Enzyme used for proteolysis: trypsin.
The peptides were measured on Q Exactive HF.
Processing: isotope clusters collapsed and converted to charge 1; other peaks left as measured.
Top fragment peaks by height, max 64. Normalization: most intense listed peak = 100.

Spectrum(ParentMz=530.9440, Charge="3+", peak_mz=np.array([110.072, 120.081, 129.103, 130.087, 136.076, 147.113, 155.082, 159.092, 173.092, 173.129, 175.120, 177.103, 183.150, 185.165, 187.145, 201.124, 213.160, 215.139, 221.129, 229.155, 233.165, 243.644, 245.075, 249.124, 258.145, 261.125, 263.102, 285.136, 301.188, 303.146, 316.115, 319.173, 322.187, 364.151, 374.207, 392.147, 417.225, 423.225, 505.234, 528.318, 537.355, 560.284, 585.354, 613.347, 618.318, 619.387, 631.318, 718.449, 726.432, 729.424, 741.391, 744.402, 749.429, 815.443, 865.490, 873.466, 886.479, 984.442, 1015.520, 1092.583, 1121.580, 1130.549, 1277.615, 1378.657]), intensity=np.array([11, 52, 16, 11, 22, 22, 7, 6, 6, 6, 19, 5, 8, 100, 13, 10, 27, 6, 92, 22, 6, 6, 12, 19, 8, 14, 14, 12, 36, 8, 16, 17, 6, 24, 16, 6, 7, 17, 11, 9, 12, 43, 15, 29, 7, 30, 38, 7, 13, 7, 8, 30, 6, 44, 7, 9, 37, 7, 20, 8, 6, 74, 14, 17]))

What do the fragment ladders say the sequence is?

A precursor at m/z 530.9440 with charge 3+ means a neutral mass of 1589.810 Da.

y ladder, starting at 19.018 for water plus a proton, read from the C-terminus:
y1 147.113: +128.095 = K
y3 423.225: +276.112 = possibly E + F
y4 560.284: +137.059 = H
y5 631.318: +71.034 = A
y6 744.402: +113.084 = L/I
y7 815.443: +71.041 = A
y8 886.479: +71.036 = A
y9 1015.520: +129.041 = E
y10 1130.549: +115.029 = D
y11 1277.615: +147.066 = F
y12 1378.657: +101.042 = T
MH+ exceeds the last y ion by 212.16, corresponding to possibly L/I + V

These singly charged ions give only part of the sequence: [212.16 Da]TFDEAALAH[276.112 Da]K. L is written for L/I.

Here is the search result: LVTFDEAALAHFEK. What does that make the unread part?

LV weighs 212.152, for the gap of 212.16.
FE weighs 276.111, for the gap of 276.112.
The whole peptide comes to 1589.809 Da, against 1589.810 measured.

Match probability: 99%
Peak labels: 185.165 (a2), 221.129 (internal-TF-CO), 1130.549 (y10), 120.081 (imm. F), 815.443 (y7), 560.284 (y4), 631.318 (y5), 886.479 (y8), 744.402 (y6), 213.160 (b2), 364.151 (internal-TFD), 147.113 (y1), 1015.520 (y9), 249.124 (internal-TF), 423.225 (y3), 1378.657 (y12), 316.115 (internal-DEA), 129.103 (y1-H2O), 263.102 (internal-FD), 1277.615 (y11), 245.075 (internal-DE), 285.136 (internal-HF), 110.072 (imm. H), 130.087 (y1-NH3), 201.124 (internal-VT), 258.145 (y2-H2O), 322.187 (internal-LAH), 392.147 (internal-FDE), 173.129 (internal-VT-CO)